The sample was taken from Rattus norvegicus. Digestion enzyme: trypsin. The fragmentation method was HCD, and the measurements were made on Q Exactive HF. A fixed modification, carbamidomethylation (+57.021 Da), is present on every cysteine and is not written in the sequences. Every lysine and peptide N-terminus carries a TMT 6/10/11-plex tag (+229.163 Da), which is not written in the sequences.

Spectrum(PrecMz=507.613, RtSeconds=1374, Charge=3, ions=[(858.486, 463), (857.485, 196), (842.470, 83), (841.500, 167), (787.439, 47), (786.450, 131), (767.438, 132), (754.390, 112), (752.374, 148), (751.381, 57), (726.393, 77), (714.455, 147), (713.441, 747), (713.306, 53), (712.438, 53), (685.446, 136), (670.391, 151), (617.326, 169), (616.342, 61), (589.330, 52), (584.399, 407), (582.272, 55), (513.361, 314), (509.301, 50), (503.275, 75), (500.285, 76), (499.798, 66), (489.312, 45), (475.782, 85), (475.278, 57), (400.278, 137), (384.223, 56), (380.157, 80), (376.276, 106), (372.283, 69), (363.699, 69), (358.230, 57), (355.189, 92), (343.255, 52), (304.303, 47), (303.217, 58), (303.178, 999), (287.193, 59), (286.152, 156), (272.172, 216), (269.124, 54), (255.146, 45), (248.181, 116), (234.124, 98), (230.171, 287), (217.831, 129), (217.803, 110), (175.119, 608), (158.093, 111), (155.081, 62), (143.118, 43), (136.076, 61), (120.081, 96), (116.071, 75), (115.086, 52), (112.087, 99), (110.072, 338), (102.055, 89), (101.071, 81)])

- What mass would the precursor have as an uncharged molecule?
  1519.817 Da, calculated as (m/z − 1.00728) × 3.

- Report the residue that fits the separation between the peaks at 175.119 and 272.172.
  The gap amounts to 97.053; the matching residue is proline (P) at residue mass 97.053.

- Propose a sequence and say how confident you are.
  ICNHPGLVEPR (prob. 99%)

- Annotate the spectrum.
  102.055 imm(E); 110.072 imm(H); 112.087 imm(R-NH3); 158.093 y1-NH3; 175.119 y1; 230.171 intact tag; 255.146 y2-NH3; 272.172 y2; 343.255 b1; 384.223 y7(2+); 500.285 y4; 503.275 b2; 589.330 a3; 617.326 b3; 670.391 y6; 726.393 a4; 754.390 b4; 767.438 y7

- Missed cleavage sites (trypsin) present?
  The peptide contains none.

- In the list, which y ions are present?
  y1, y2, y4, y6 and y7.

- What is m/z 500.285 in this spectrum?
  The peak at m/z 500.285 belongs to y4, i.e. the last 4 residues (VEPR), charge 1+.

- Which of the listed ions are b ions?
  b1, b2, b3 and b4.